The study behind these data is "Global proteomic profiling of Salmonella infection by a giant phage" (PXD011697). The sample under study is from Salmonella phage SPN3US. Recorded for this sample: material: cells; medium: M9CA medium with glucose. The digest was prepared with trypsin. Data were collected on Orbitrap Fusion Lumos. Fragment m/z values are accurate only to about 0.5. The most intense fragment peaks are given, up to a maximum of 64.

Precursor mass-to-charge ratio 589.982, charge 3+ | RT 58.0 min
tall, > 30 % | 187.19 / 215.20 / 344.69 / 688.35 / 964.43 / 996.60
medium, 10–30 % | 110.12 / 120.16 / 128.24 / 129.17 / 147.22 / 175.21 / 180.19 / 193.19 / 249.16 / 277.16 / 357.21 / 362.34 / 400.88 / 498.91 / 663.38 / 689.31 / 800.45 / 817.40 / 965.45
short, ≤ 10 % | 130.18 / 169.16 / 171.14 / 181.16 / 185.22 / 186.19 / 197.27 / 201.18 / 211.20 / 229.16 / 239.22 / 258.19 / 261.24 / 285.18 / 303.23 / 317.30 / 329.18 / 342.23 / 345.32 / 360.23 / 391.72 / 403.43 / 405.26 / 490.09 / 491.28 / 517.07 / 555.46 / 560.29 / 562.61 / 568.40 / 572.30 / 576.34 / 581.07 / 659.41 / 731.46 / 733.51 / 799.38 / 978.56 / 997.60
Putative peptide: (+42.01)-LM(+15.99)GAEVIPVHSGSATLK (0.85)
Monoisotopic mass: 1766.9237 Da
Explained intensity: 25%
Bond coverage: 9 of 16
Residues whose order the peaks leave open: L1-M2, A4-E5, P8-V9, G12-L16
Annotation: 110.12: immonium H, 128.24: a1, 147.22: y1, 285.18: b2-H2O, 303.23: b2, 342.23: b3-H2O, 360.23: b3, 400.88: y8²⁺, 498.91: y10²⁺, 555.46: y11²⁺, 560.29: b5, 576.34: y6, 659.41: b6, 663.38: y7, 733.51: y15²⁺, 800.45: y8, 996.60: y10, 997.60: y10 isotope